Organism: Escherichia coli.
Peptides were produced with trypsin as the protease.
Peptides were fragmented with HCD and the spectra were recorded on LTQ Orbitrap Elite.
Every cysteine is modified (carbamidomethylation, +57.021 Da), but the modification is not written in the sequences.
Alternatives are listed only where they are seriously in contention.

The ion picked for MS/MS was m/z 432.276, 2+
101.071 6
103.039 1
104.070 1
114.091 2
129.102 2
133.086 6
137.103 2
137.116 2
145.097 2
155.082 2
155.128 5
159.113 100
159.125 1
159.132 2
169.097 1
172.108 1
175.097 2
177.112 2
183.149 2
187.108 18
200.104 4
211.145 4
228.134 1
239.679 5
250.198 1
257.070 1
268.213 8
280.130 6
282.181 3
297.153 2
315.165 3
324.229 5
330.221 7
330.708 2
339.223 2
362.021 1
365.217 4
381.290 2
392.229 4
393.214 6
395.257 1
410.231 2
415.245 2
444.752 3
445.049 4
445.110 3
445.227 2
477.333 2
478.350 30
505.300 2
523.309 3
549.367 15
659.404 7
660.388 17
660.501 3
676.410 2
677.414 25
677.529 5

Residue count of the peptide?
Its length is 8 residues.

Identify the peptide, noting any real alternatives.
SVQAPLLK[Label:13C(6)15N(2)]
Certainty: almost certain

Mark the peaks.
101.071 is Imm-Q | 137.116 is y1-H2O | 155.128 is y1 | 159.113 is a2 | 169.097 is b2-H2O | 172.108 is int(QA-CO) | 183.149 is int(PL-CO) | 187.108 is b2 | 200.104 is int(QA) | 211.145 is int(PL) | 228.134 is int(VQ) | 239.679 is y4++ | 250.198 is y2-H2O | 268.213 is y2 | 282.181 is int(APL) | 297.153 is b3-H2O | 315.165 is b3 | 324.229 is int(PLL) | 330.708 is y6-NH3++ | 339.223 is y6++ | 381.290 is y3 | 478.350 is y4

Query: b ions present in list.
b2 and b3.

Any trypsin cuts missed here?
None present.